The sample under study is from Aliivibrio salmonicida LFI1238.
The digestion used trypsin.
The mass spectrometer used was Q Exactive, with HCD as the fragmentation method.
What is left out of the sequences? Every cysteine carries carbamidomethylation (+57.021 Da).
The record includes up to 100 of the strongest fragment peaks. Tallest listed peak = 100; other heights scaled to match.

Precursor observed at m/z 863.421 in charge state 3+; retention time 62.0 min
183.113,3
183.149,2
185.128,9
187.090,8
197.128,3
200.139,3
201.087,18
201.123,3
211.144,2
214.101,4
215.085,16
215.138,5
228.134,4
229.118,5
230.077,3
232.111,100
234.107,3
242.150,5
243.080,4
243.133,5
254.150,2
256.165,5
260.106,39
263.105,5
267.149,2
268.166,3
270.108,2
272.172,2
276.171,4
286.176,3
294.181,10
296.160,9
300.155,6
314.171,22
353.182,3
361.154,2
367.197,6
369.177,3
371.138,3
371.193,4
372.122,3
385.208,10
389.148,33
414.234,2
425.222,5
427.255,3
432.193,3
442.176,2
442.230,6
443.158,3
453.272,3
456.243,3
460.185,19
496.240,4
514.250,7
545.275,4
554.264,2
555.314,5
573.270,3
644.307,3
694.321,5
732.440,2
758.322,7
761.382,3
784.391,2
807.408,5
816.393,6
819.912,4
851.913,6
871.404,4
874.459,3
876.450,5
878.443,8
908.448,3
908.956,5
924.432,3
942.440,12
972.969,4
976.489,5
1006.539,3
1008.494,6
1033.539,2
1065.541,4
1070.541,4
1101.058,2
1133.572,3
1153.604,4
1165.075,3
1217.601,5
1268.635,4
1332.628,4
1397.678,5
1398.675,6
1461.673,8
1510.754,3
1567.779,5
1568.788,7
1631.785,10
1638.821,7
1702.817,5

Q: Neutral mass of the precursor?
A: 2587.241 Da, from (m/z − 1.00728) × 3.

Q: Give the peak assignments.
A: 294.181 y2, 425.222 y3, 554.264 y4, 758.322 y6, 871.404 y7, 942.440 y8, 1070.541 y9, 1217.601 y10, 1332.628 y11, 1461.673 y12, 1631.785 y14, 816.393 y14++, 1702.817 y15, 851.913 y15++, 908.448 y16++, 972.969 y17++, 1008.494 y18++, 1165.075 y21++, 260.106 b2, 389.148 b3, 460.185 b4, 573.270 b5, 644.307 b6, 276.171 y2-H2O, 694.321 y6-CH4SO, 807.408 y7-CH4SO, 878.443 y8-CH4SO, 924.432 y8-H2O, 1006.539 y9-CH4SO, 1153.604 y10-CH4SO, 1268.635 y11-CH4SO, 1397.678 y12-CH4SO, 1510.754 y13-CH4SO, 1567.779 y14-CH4SO, 784.391 y14-CH4SO++, 1638.821 y15-CH4SO, 819.912 y15-CH4SO++, 876.450 y16-CH4SO++, 976.489 y18-CH4SO++, 371.138 b3-H2O, 442.176 b4-H2O, 232.111 a2, 361.154 a3, 432.193 a4, 545.275 a5, 185.128 int AL, 200.139 int KA, 201.087 int EA, 201.123 int VE-CO, 215.138 int EI-CO, 229.118 int VE, 242.150 int IAG, 243.133 int EI, 256.165 int ALA, 296.160 int EAL-H2O, 300.155 int VEA, 314.171 int EAL, 371.193 int EIAG, 385.208 int EALA, 427.255 int LAEI, 908.956 y16++ M+1, 1398.675 y12-CH4SO M+1, 1568.788 y14-CH4SO M+1

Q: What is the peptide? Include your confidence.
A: CVEALAEIAGIEDFKALGM[Oxidation]EMFK (almost certain, 99%)

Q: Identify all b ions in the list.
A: b2, b3, b4, b5 and b6.

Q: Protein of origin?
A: inorganic diphosphatase (ppaC, B6ES08), residues 162 to 184.

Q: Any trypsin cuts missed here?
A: Yes; the enzyme missed 1, after K15.

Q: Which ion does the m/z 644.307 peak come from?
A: m/z 644.307 corresponds to b6, i.e. the first 6 residues (CVEALA), charge 1+.